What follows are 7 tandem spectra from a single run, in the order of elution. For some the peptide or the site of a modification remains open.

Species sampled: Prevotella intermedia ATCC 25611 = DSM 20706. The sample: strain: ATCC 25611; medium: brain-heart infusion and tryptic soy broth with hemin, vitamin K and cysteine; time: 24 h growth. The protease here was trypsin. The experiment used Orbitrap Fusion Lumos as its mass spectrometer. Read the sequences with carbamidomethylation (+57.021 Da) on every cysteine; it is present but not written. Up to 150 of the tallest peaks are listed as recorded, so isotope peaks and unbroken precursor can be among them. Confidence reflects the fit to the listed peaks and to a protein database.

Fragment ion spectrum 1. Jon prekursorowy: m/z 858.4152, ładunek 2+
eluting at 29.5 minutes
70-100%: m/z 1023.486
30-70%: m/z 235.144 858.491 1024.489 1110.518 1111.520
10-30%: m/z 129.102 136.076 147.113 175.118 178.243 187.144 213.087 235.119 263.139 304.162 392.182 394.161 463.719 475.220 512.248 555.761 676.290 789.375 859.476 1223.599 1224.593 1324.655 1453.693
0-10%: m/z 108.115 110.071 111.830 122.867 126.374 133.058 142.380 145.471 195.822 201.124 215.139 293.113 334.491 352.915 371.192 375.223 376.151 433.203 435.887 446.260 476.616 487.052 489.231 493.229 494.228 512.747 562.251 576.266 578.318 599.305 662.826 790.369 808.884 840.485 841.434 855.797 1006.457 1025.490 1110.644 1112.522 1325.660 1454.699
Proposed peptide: VYETLSPHLNEEER 0.99
Mods: none | Chemical formula: C74H114N20O27 | Residues whose order the peaks leave open: none
Explained peaks:
110.07  imm. H
136.08  imm. Y
175.12  y1
187.14  TL-CO internal
201.12  LS internal
215.14  TL internal
235.12  PH internal
235.14  a2
263.14  b2
293.11  YE internal
304.16  y2
376.15  YET-H2O internal
392.18  b3
394.16  YET internal
433.20  y3
463.72  y7(2+)
475.22  b4-H2O
493.23  b4
512.25  y8(2+)
512.75  y8(2+) iso1
555.76  y9(2+)
562.25  y4
662.83  y11(2+)
676.29  y5
789.38  y6
808.88  y13(2+)
1006.46  y8-NH3
1023.49  y8
1024.49  y8 iso1
1025.49  y8 iso2
1110.52  y9
1111.52  y9 iso1
1112.52  y9 iso2
1223.60  y10
1224.59  y10 iso1
1324.66  y11
1325.66  y11 iso1
1453.69  y12
1454.70  y12 iso1

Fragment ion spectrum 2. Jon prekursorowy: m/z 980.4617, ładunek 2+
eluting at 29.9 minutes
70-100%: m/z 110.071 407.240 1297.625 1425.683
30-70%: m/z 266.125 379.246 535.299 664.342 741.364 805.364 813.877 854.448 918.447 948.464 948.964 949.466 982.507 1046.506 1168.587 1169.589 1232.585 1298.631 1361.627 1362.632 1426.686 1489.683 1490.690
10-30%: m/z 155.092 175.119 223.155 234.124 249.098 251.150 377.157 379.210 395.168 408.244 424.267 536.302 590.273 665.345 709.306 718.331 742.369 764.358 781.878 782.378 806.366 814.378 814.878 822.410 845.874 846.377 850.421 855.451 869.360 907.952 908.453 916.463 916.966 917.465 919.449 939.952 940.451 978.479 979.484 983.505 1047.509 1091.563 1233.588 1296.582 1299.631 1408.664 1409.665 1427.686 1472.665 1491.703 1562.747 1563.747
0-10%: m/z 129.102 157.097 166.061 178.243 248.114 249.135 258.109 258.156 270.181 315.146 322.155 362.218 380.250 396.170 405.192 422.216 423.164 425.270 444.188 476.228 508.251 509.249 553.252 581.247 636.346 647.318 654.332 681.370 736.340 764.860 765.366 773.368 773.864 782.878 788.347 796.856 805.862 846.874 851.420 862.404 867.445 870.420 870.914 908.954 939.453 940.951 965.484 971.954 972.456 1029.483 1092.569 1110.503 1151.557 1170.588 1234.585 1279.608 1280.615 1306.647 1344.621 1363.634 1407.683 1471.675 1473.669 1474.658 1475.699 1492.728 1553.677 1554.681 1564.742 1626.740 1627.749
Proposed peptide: GVIHQEWQLSQNAM[+15.9949]M[+15.9949]R 0.99
Mods: oxidation on M14 and oxidation on M15 | Chemical formula: C82H130N26O26S2 | Residues whose order the peaks leave open: G1-V2, S10-Q11, N12-M14
Explained peaks:
110.07  imm. H
129.10  a2
157.10  b2
175.12  y1
258.16  y2-CH4SO
270.18  b3
322.16  y2
377.16  HQE-H2O internal
379.21  IHQ internal
379.25  a4
380.25  a4 iso1
395.17  HQE internal
396.17  HQE internal iso1
405.19  y3-CH4SO
407.24  b4
408.24  b4 iso1
444.19  QEW internal
476.23  y4-CH4SO
508.25  IHQE internal
535.30  b5
536.30  b5 iso1
581.25  HQEW internal
590.27  y5-CH4SO
636.35  a6
647.32  b6-NH3
664.34  b6
665.35  b6 iso1
718.33  y6-CH4SO
805.36  y7-CH4SO
806.37  y7-CH4SO iso1
813.88  y13-CH4SO(2+)
814.38  y13-CH4SO(2+) iso1
814.88  y13-CH4SO(2+) iso2
845.87  y13(2+)
846.38  y13(2+) iso1
846.87  y13(2+) iso2
850.42  b7
851.42  b7 iso1
869.36  y7
918.45  y8-CH4SO
919.45  y8-CH4SO iso1
948.46  parent-CH4SO(2+)
948.96  parent-CH4SO(2+) iso1
949.47  parent-CH4SO(2+) iso2
971.95  parent-NH3(2+)
972.46  parent-NH3(2+) iso1
978.48  b8
979.48  b8 iso1
1046.51  y9-CH4SO
1047.51  y9-CH4SO iso1
1091.56  b9
1092.57  b9 iso1
1110.50  y9
1232.59  y10-CH4SO
1233.59  y10-CH4SO iso1
1234.59  y10-CH4SO iso2
1296.58  y10
1306.65  b11
1361.63  y11-CH4SO
1362.63  y11-CH4SO iso1
1363.63  y11-CH4SO iso2
1489.68  y12-CH4SO
1490.69  y12-CH4SO iso1
1491.70  y12-CH4SO iso2
1553.68  y12
1554.68  y12 iso1
1626.74  y13-CH4SO
1627.75  y13-CH4SO iso1

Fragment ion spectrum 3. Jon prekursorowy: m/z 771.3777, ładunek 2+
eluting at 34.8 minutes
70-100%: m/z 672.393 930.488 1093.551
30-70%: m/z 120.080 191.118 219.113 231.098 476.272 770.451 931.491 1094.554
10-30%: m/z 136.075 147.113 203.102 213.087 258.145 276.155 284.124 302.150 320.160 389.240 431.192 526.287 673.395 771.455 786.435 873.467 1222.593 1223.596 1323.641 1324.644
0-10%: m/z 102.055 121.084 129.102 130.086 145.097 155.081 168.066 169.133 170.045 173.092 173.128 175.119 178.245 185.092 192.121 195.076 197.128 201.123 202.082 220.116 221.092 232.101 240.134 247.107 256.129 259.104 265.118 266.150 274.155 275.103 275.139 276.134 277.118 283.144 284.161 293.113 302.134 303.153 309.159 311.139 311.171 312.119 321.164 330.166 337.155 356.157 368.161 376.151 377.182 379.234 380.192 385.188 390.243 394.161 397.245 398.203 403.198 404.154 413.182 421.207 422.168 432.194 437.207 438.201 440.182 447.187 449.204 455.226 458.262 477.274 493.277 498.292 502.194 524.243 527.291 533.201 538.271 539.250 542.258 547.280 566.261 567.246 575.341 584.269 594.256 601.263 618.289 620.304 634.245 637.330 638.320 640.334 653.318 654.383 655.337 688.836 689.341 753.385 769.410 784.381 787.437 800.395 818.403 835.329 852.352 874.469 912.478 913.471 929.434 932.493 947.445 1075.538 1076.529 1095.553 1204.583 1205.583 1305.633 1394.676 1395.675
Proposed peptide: FATEYGSNPVSLEK 0.99
Mods: none | Chemical formula: C69H104N16O24 | Residues whose order the peaks leave open: none
Explained peaks:
102.06  imm. E
120.08  imm. F
121.08  imm. F iso1
129.10  y1-H2O
130.09  y1-NH3
136.08  imm. Y
145.10  AT-CO internal
147.11  y1
155.08  AT-H2O internal
169.13  PV-CO internal
173.09  AT internal
173.13  SL-CO internal
191.12  a2
192.12  a2 iso1
197.13  PV internal
201.12  SL internal
202.08  SN internal
203.10  TE-CO internal
213.09  TE-H2O internal
219.11  b2
220.12  b2 iso1
221.09  YG internal
231.10  TE internal
232.10  TE internal iso1
258.15  y2-H2O
259.10  GSN internal
265.12  EY-CO internal
266.15  PVS-H2O internal
275.10  EY-H2O internal
276.16  y2
284.12  ATE-H2O internal
284.16  PVS internal
293.11  EY internal
302.13  ATE internal
302.15  b3-H2O
303.15  b3-H2O iso1
311.17  NPV internal
320.16  b3
321.16  b3 iso1
330.17  SLE internal
356.16  GSNP internal
376.15  TEY-H2O internal
389.24  y3
390.24  y3 iso1
394.16  TEY internal
397.25  PVSL internal
398.20  SNPV internal
421.21  a4
422.17  YGSN internal
431.19  b4-H2O
432.19  b4-H2O iso1
449.20  b4
458.26  y4-H2O
476.27  y4
477.27  y4 iso1
526.29  PVSLE internal
527.29  PVSLE internal iso1
538.27  y10-H2O(2+)
547.28  y10(2+)
575.34  y5
594.26  b5-H2O
653.32  y12-H2O(2+)
654.38  y6-H2O
672.39  y6
673.40  y6 iso1
688.84  y13-H2O(2+)
689.34  y13-H2O(2+) iso1
769.41  y7-NH3
786.44  y7
787.44  y7 iso1
852.35  b8-H2O
873.47  y8
874.47  y8 iso1
912.48  y9-H2O
913.47  y9-NH3
930.49  y9
931.49  y9 iso1
932.49  y9 iso2
1075.54  y10-H2O
1093.55  y10
1094.55  y10 iso1
1095.55  y10 iso2
1204.58  y11-H2O
1205.58  y11-H2O iso1
1222.59  y11
1223.60  y11 iso1
1305.63  y12-H2O
1323.64  y12
1324.64  y12 iso1
1394.68  y13
1395.68  y13 iso1

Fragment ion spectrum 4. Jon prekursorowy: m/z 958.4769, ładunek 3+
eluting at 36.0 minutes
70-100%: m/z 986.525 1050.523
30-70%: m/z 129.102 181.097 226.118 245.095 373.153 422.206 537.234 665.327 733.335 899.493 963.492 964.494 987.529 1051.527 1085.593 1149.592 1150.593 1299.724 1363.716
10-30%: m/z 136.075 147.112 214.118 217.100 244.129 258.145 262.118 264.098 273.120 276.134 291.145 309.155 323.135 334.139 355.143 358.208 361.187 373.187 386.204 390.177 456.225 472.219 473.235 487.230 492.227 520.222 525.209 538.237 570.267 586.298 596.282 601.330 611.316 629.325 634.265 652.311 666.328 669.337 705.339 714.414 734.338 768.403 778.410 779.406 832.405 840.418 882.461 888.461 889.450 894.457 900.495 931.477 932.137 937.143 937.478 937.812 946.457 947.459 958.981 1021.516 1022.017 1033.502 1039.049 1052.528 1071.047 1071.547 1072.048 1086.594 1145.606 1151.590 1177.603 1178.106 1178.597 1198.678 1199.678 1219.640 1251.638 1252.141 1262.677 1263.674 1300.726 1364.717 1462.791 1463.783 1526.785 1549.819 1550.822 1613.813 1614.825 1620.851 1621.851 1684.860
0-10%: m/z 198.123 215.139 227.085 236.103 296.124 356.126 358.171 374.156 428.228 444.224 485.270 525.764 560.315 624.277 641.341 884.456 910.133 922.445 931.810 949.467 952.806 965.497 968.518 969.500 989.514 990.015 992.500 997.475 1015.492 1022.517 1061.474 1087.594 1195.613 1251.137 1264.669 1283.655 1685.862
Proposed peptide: M[+15.9949]PQFNVVNDKASYTLVSGQLKDM[+15.9949]QK 0.99
Mods: oxidation on M1 and oxidation on M23 | Chemical formula: C124H201N33O41S2 | Residues whose order the peaks leave open: M1-P2, N8-D9, G18-Q19, M23-Q24
Explained peaks:
129.10  y1-H2O
136.08  imm. Y
147.11  y1
181.10  b2-CH4SO
198.12  PQ-CO internal
214.12  NV internal
215.14  TL internal
217.10  a2
226.12  PQ internal
227.09  b2-H2O
244.13  DK internal
245.10  b2
258.15  y2-NH3
262.12  FN internal
273.12  SGQ internal
276.13  QF internal
309.16  b3-CH4SO
355.14  b3-H2O
356.13  b3-NH3
358.17  NDK internal
358.21  y3-CH4SO
361.19  FNV internal
373.15  b3
373.19  PQF internal
374.16  b3 iso1
386.20  SGQL internal
390.18  QFN internal
422.21  y3
456.23  b4-CH4SO
473.24  y4-CH4SO
485.27  QLKD internal
487.23  PQFN internal
492.23  a4
520.22  b4
525.76  y9(2+)
537.23  y4
538.24  y4 iso1
570.27  b5-CH4SO
586.30  PQFNV internal
601.33  y5-CH4SO
634.27  b5
665.33  y5
666.33  y5 iso1
669.34  b6-CH4SO
705.34  a6
714.41  y6-CH4SO
733.34  b6
734.34  b6 iso1
768.40  b7-CH4SO
778.41  y6
832.41  b7
888.46  y7-H2O
889.45  y7-NH3
899.49  y8-CH4SO
900.50  y8-CH4SO iso1
937.14  parent-CH4SO(3+)
937.48  parent-CH4SO(3+) iso1
937.81  parent-CH4SO(3+) iso2
952.81  parent-NH3(3+)
963.49  y8
964.49  y8 iso1
965.50  y8 iso2
986.53  y9-CH4SO
987.53  y9-CH4SO iso1
989.51  y18-CH4SO(2+)
990.02  y18-CH4SO(2+) iso1
997.48  b9-CH4SO
1021.52  y18(2+)
1022.02  y18(2+) iso1
1022.52  y18(2+) iso2
1033.50  y9-NH3
1039.05  y19-CH4SO(2+)
1050.52  y9
1051.53  y9 iso1
1052.53  y9 iso2
1061.47  b9
1071.05  y19(2+)
1071.55  y19(2+) iso1
1072.05  y19(2+) iso2
1085.59  y10-CH4SO
1086.59  y10-CH4SO iso1
1087.59  y10-CH4SO iso2
1145.61  y21-CH4SO(2+)
1149.59  y10
1150.59  y10 iso1
1151.59  y10 iso2
1177.60  y21(2+)
1178.11  y21(2+) iso1
1198.68  y11-CH4SO
1199.68  y11-CH4SO iso1
1251.14  y22(2+)
1251.64  y22(2+) iso1
1252.14  y22(2+) iso2
1262.68  y11
1263.67  y11 iso1
1264.67  y11 iso2
1299.72  y12-CH4SO
1300.73  y12-CH4SO iso1
1363.72  y12
1364.72  y12 iso1
1462.79  y13-CH4SO
1463.78  y13-CH4SO iso1
1526.79  y13
1549.82  y14-CH4SO
1550.82  y14-CH4SO iso1
1613.81  y14
1614.83  y14 iso1
1620.85  y15-CH4SO
1621.85  y15-CH4SO iso1
1684.86  y15
1685.86  y15 iso1

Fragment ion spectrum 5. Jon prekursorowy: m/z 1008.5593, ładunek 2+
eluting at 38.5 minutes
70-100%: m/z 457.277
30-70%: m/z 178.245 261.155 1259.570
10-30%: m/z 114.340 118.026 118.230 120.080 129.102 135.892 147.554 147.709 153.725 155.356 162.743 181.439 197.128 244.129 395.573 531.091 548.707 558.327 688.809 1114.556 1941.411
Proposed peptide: GVGFTQNEGKITLLTPVNK 0.30; alternatively GVGFTQNEGKLTLLTPVNK 0.30
Explained peaks, taking the likeliest candidate:
120.08  imm. F
129.10  a2
197.13  PV internal
244.13  y2-NH3
261.16  y2
457.28  y4
558.33  y5
1114.56  b11-NH3

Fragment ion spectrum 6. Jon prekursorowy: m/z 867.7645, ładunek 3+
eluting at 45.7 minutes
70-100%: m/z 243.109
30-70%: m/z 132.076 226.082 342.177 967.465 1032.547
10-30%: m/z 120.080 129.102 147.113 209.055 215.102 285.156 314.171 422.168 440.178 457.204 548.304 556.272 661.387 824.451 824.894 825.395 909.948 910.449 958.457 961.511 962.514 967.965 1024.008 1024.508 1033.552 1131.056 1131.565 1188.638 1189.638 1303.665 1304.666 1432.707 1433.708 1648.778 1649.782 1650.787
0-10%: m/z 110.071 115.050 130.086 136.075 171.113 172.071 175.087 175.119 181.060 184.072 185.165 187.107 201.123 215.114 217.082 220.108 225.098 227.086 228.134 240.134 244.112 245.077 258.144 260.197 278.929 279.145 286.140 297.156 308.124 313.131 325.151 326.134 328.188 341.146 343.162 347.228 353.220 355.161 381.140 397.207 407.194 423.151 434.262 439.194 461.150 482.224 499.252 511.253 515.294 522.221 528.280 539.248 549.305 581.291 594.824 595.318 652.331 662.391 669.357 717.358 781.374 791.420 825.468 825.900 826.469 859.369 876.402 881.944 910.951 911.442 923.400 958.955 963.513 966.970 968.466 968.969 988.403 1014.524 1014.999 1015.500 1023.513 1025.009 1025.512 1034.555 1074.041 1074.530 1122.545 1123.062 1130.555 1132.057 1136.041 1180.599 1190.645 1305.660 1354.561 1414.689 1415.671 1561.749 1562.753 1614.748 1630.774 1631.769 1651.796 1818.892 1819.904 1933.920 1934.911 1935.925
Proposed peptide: NQVDVINGISEEDGVAHYLNSSLK 0.99
Mods: none | Chemical formula: C111H177N31O41 | Residues whose order the peaks leave open: N1-Q2, G8-I9, G14-V15
Explained peaks:
110.07  imm. H
129.10  y1-H2O
130.09  y1-NH3
136.08  imm. Y
147.11  y1
171.11  GI internal
172.07  NG internal
187.11  VD-CO internal
201.12  IS internal
215.10  VD internal
215.11  a2
217.08  SE internal
225.10  b2-H2O
226.08  b2-NH3
227.09  b2-NH3 iso1
228.13  QV internal
240.13  GIS-H2O internal
243.11  b2
244.11  b2 iso1
245.08  ED internal
258.14  GIS internal
260.20  y2
285.16  ING internal
314.17  VDV internal
325.15  b3-NH3
328.19  DVI internal
342.18  b3
343.16  QVD internal
347.23  y3
434.26  y4
439.19  b4-H2O
440.18  b4-NH3
457.20  b4
461.15  SEED internal
528.28  a5
539.25  b5-NH3
548.30  y5
549.31  y5 iso1
556.27  b5
594.82  y11(2+)
652.33  y12(2+)
661.39  y6
662.39  y6 iso1
669.36  b6
781.37  y14(2+)
824.45  y7
824.89  y15(2+)
825.40  y15(2+) iso1
825.90  y15(2+) iso2
909.95  y17(2+)
910.45  y17(2+) iso1
910.95  y17(2+) iso2
958.46  y18-NH3(2+)
958.96  y18-NH3(2+) iso1
961.51  y8
962.51  y8 iso1
963.51  y8 iso2
966.97  y18(2+)
1015.00  y19-NH3(2+)
1015.50  y19-NH3(2+) iso1
1023.51  y19(2+)
1032.55  y9
1033.55  y9 iso1
1034.56  y9 iso2
1130.56  y21(2+)
1131.06  y21(2+) iso1
1131.57  y21(2+) iso2
1188.64  y11
1189.64  y11 iso1
1190.65  y11 iso2
1303.67  y12
1304.67  y12 iso1
1305.66  y12 iso2
1414.69  y13-H2O
1415.67  y13-NH3
1432.71  y13
1433.71  y13 iso1
1561.75  y14
1562.75  y14 iso1
1630.77  y15-H2O
1631.77  y15-NH3
1648.78  y15
1649.78  y15 iso1
1650.79  y15 iso2
1651.80  y15 iso3
1818.89  y17
1819.90  y17 iso1

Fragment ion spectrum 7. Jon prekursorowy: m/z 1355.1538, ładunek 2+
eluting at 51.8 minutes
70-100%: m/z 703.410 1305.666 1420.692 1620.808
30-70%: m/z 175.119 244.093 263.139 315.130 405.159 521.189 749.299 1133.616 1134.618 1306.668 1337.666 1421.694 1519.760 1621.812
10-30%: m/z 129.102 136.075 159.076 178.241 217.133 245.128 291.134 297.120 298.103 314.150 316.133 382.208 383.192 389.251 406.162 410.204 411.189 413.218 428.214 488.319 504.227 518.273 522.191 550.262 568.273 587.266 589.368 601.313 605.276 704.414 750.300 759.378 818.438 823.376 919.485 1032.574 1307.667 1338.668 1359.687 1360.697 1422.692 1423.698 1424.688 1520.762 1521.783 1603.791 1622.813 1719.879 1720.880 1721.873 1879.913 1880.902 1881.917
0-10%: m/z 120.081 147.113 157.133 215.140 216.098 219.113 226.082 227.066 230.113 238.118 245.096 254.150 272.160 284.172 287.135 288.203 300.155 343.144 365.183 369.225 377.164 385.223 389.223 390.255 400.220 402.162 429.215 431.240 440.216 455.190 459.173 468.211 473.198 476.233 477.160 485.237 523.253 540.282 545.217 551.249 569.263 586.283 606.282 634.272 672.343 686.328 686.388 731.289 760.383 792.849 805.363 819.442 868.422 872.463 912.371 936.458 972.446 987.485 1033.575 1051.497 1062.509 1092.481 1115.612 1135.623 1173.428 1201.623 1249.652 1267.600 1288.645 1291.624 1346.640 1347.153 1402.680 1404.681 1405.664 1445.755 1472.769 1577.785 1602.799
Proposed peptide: QDAIGTPFCVTVDGDTLTDNTVTLR 0.99
Mods: only the fixed ones | Chemical formula: C114H185N31O43S | Taxon: Prevotella intermedia | Residues whose order the peaks leave open: Q1-D2, P7-F8, G14-D15
Explained peaks:
120.08  imm. F
159.08  GT internal
175.12  y1
215.14  TL internal
216.10  a2
217.13  PF-CO internal
226.08  b2-H2O
227.07  b2-NH3
244.09  b2
245.10  b2 iso1
245.13  PF internal
254.15  IGT-H2O internal
272.16  IGT internal
287.14  a3
288.20  y2
297.12  b3-H2O
298.10  b3-NH3
300.16  DAI internal
315.13  b3
316.13  b3 iso1
389.25  y3
390.26  y3 iso1
400.22  a4
405.16  PFC internal
406.16  PFC internal iso1
410.20  b4-H2O
411.19  b4-NH3
428.21  b4
429.22  b4 iso1
468.21  b5-NH3
485.24  b5
488.32  y4
504.23  PFCV internal
568.27  b6-H2O
586.28  b6
589.37  y5
605.28  PFCVT internal
606.28  PFCVT internal iso1
686.39  y6-NH3
703.41  y6
704.41  y6 iso1
818.44  y7
819.44  y7 iso1
919.49  y8
1032.57  y9
1033.58  y9 iso1
1062.51  y19(2+)
1115.61  y10-H2O
1133.62  y10
1134.62  y10 iso1
1135.62  y10 iso2
1288.65  y12-NH3
1305.67  y12
1306.67  y12 iso1
1307.67  y12 iso2
1346.64  parent-NH3(2+)
1347.15  parent-NH3(2+) iso1
1402.68  y13-H2O
1420.69  y13
1421.69  y13 iso1
1422.69  y13 iso2
1423.70  y13 iso3
1519.76  y14
1520.76  y14 iso1
1602.80  y15-H2O
1603.79  y15-NH3
1620.81  y15
1621.81  y15 iso1
1622.81  y15 iso2
1719.88  y16
1720.88  y16 iso1
1721.87  y16 iso2
1879.91  y17
1880.90  y17 iso1
1881.92  y17 iso2